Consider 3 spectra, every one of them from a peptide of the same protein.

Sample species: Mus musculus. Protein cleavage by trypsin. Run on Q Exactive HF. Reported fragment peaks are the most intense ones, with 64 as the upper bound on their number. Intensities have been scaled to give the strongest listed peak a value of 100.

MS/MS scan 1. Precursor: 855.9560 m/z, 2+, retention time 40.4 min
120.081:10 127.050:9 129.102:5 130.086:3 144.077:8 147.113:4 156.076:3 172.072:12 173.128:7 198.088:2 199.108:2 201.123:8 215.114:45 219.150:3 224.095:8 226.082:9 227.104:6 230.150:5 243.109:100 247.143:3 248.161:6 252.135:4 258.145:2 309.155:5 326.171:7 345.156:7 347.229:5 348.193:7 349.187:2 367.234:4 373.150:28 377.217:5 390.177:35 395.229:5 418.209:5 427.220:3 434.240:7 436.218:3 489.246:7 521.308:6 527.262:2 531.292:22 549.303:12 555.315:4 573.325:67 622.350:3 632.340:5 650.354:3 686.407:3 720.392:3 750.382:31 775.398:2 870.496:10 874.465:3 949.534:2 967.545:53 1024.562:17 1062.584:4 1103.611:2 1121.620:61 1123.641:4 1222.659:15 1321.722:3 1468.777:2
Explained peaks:
| m/z | ion |
|---|---|
| 120.081 | imm. F |
| 129.102 | y1-H2O+ |
| 130.086 | y1-NH3+ |
| 144.077 | a1+ |
| 147.113 | y1+ |
| 172.072 | b1+ |
| 173.128 | internal-VT-CO |
| 199.108 | internal-TP |
| 201.123 | internal-VT |
| 215.114 | a2+ |
| 219.150 | internal-FV-CO |
| 226.082 | b2-NH3+ |
| 227.104 | internal-PE |
| 230.150 | y2-H2O+ |
| 243.109 | b2+ |
| 247.143 | internal-FV |
| 248.161 | y2+ |
| 252.135 | internal-PGP |
| 326.171 | internal-PEV |
| 347.229 | y3+ |
| 348.193 | internal-FVT |
| 349.187 | internal-PGPP |
| 373.150 | b3-NH3+ |
| 390.177 | b3+ |
| 395.229 | internal-PPSI |
| 427.220 | internal-SIPE |
| 436.218 | internal-PGPPS |
| 489.246 | b4+ |
| 549.303 | internal-PGPPSI |
| 555.315 | y5-H2O+ |
| 573.325 | y5+ |
| 686.407 | y6+ |
| 870.496 | y8+ |
| 949.534 | y9-H2O+ |
| 967.545 | y9+ |
| 1024.562 | y10+ |
| 1103.611 | y11-H2O+ |
| 1121.620 | y11+ |
| 1222.659 | y12+ |
| 1321.722 | y13+ |
Ranked matches:
- [+57.0215]-NAFVTPGPPSIPEVTK | highly likely, 85%

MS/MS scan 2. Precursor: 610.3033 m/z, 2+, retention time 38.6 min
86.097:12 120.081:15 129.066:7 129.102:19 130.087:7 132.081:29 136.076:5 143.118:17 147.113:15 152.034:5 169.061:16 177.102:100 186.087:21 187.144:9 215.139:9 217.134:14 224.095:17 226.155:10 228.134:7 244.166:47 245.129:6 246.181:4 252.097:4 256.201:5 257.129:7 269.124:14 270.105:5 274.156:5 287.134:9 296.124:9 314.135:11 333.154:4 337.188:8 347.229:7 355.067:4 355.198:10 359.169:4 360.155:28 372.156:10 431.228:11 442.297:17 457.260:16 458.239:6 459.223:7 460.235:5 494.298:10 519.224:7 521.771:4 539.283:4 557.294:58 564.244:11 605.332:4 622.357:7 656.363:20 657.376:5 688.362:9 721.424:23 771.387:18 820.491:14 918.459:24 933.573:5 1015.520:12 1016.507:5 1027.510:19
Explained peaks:
| m/z | ion |
|---|---|
| 120.081 | imm. F |
| 129.102 | y1-H2O+ |
| 130.087 | y1-NH3+ |
| 147.113 | y1+ |
| 177.102 | a1+ |
| 217.134 | internal-PF-CO |
| 226.155 | y2-H2O+ |
| 244.166 | y2+ |
| 245.129 | internal-PF |
| 274.156 | a2+ |
| 296.124 | internal-PSE-H2O |
| 314.135 | internal-PSE |
| 355.198 | y3-H2O+ |
| 360.155 | internal-PFD |
| 459.223 | internal-PFDV |
| 460.235 | y4+ |
| 539.283 | y5-H2O+ |
| 557.294 | y5+ |
| 564.244 | b4+ |
| 656.363 | y6+ |
| 771.387 | y7+ |
| 918.459 | y8+ |
| 1015.520 | y9+ |
Ranked matches:
- [+57.0215]-FPFDVPSEPK | highly likely, 85%

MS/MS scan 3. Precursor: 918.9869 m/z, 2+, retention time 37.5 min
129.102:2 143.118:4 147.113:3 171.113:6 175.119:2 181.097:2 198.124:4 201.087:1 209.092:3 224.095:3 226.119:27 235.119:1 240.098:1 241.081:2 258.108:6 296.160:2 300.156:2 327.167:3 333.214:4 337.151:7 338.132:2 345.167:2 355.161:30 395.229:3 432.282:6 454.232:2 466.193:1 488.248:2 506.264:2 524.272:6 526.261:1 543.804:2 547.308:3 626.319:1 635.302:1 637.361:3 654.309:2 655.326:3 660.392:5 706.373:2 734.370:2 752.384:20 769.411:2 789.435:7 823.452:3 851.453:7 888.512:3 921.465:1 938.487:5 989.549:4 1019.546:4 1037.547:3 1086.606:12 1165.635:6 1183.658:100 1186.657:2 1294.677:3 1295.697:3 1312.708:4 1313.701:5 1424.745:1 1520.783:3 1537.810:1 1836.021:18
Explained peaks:
| m/z | ion |
|---|---|
| 129.102 | y1-H2O+ |
| 143.118 | a2+ |
| 147.113 | y1+ |
| 171.113 | b2+ |
| 198.124 | internal-PQ-CO |
| 201.087 | internal-AE |
| 226.119 | internal-PQ |
| 240.098 | internal-QE-H2O |
| 258.108 | internal-QE |
| 296.160 | internal-PPT |
| 300.156 | b3+ |
| 333.214 | y3+ |
| 337.151 | internal-EPQ-H2O |
| 355.161 | internal-EPQ |
| 395.229 | internal-PPTV |
| 432.282 | y4+ |
| 524.272 | internal-PPTVE |
| 543.804 | y10++ |
| 547.308 | y5+ |
| 626.319 | a6+ |
| 637.361 | internal-PPTVEL |
| 654.309 | b6+ |
| 655.326 | internal-PTVELD |
| 660.392 | y6+ |
| 769.411 | y14++ |
| 789.435 | y7+ |
| 888.512 | y8+ |
| 989.549 | y9+ |
| 1086.606 | y10+ |
| 1165.635 | y11-H2O+ |
| 1183.658 | y11+ |
| 1294.677 | y12-H2O+ |
| 1312.708 | y12+ |
| 1313.701 | y12+ M+1 |
| 1520.783 | y14-NH3+ |
| 1537.810 | y14+ |
Ranked matches:
- VAEPQEPPTVELDVSVK | almost certain, 99%

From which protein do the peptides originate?
Titin (Ttn, A2ASS6).